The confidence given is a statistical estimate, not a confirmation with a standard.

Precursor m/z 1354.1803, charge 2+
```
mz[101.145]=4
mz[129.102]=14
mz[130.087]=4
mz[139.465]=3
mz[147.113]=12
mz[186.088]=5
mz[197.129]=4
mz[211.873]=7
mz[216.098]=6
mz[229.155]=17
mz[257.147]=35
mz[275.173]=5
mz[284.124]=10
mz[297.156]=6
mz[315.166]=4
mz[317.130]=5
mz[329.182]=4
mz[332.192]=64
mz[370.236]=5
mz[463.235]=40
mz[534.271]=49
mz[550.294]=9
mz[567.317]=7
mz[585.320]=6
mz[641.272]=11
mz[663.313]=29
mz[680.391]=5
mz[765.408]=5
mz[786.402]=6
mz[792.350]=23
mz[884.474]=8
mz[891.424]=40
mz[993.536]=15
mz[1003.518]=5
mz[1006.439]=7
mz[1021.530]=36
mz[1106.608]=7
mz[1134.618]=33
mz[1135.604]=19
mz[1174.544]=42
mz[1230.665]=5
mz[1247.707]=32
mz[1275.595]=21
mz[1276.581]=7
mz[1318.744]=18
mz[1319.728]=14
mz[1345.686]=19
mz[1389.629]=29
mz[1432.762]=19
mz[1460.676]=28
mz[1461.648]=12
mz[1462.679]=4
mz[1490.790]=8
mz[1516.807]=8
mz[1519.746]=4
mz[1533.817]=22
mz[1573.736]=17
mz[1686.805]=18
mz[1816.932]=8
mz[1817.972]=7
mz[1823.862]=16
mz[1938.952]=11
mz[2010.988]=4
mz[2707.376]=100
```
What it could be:
1. E(+14.02)LLNTLADHLLANTPADVEEAMGQK, probability 0.85
Error: -2.7 ppm | Share of listed intensity explained: 87% | Bond coverage: 20 of 24 | Organism: Bacillus subtilis | Neutral mass: 2706.346 Da
Assigned peaks: 129.102 is y(1)-H2O; 130.087 is y(1)-NH3; 147.113 is y(1); 186.088 is AN internal; 216.098 is NT internal; 229.155 is a(2); 257.147 is b(2); 275.173 is y(2); 284.124 is PAD internal; 315.166 is y(3)-NH3; 317.130 is MGQ internal; 329.182 is LNT internal; 332.192 is y(3); 370.236 is b(3); 463.235 is y(4); 534.271 is y(5); 567.317 is b(5)-H2O; 585.320 is b(5); 663.313 is y(6); 680.391 is b(6)-H2O; 792.350 is y(7); 884.474 is b(8); 891.424 is y(8); 993.536 is a(9); 1003.518 is b(9)-H2O; 1006.439 is y(9); 1021.530 is b(9); 1134.618 is b(10); 1174.544 is y(11); 1230.665 is b(11)-NH3; 1247.707 is b(11); 1275.595 is y(12); 1318.744 is b(12); 1345.686 is prec-NH3²⁺; 1389.629 is y(13); 1432.762 is b(13); 1460.676 is y(14); 1516.807 is b(14)-NH3; 1533.817 is b(14); 1573.736 is y(15); 1686.805 is y(16); 1816.932 is b(17); 1823.862 is y(17); 1938.952 is y(18); 2707.376 is prec

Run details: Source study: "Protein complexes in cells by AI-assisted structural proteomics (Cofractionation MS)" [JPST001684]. In terms of species, the sample is from Bacillus subtilis subsp. subtilis str. 168. Recorded for this sample: strain: 168. Digestion of the proteins employed trypsin. The measurements were made on Q Exactive.